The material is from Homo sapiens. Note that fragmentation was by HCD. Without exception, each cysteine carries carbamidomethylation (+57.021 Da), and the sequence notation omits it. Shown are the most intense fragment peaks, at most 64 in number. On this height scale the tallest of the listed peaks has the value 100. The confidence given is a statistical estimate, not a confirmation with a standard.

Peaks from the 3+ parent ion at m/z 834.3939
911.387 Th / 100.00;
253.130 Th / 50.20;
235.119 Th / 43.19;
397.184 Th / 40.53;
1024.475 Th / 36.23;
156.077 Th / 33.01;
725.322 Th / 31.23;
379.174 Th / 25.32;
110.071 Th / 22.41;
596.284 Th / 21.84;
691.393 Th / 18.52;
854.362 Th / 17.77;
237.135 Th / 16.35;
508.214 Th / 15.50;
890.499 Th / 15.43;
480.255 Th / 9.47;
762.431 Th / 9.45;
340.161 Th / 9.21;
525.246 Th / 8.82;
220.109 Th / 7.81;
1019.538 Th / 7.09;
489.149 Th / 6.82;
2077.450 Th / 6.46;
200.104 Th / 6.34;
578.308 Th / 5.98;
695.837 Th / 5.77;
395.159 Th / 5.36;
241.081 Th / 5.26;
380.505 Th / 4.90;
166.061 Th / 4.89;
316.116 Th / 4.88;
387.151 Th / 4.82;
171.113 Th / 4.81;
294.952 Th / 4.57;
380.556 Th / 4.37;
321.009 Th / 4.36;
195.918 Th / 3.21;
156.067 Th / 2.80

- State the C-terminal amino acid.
  The residue is histidine (H).

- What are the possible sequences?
  VHPMILAQEEDDVLGEEAQGSPH
Match confidence: 0.99

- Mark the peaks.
  - 156.077: y1
- 253.130: y2
- 340.161: y3
- 397.184: y4
- 525.246: y5
- 596.284: y6
- 725.322: y7
- 854.362: y8
- 911.387: y9
- 1024.475: y10
- 237.135: b2
- 578.308: b5
- 691.393: b6
- 762.431: b7
- 890.499: b8
- 1019.538: b9
- 235.119: y2-18
- 379.174: y4-18
- 508.214: y5-17
- 171.113: int. LG
- 200.104: int. AQ
- 316.116: int. GEE
- 387.151: int. QEE
- 489.149: int. EEDD
- 110.071: immonium H

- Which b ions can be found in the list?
  b2, b5, b6, b7, b8 and b9.